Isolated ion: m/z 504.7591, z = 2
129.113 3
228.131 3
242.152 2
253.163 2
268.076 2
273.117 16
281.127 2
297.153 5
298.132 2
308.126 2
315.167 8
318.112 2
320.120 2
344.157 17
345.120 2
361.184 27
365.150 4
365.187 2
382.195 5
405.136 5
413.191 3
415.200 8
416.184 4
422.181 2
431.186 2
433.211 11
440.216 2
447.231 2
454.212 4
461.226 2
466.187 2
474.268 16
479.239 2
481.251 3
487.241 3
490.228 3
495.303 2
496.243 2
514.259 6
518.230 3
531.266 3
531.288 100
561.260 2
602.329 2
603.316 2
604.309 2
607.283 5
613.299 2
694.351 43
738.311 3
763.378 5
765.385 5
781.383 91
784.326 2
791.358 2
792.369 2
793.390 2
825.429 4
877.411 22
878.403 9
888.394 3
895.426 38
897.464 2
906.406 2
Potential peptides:
1) LNSYGIADR, 99%
Calculated monoisotopic mass: 1007.5036 Da | Precursor mass error: +0.0 ppm | Share of listed intensity explained: 75% | Precursor neutral mass: 1007.504 Da
Assignments: 129.113 is imm(R), 242.152 is int GIA, 273.117 is y2-NH3, 297.153 is b3-H2O, 308.126 is int SYG, 315.167 is b3, 344.157 is y3-NH3, 361.184 is y3, 474.268 is y4, 496.243 is p-NH3++, 514.259 is y5-NH3, 531.288 is y5, 694.351 is y6, 763.378 is y7-H2O, 781.383 is y7, 877.411 is y8-H2O, 878.403 is y8-NH3, 895.426 is y8

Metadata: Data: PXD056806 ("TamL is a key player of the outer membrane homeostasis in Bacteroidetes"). Source species: Flavobacterium johnsoniae. Sample details: medium: CYE medium. The digest was prepared with trypsin. Acquisition was done on timsTOF Pro.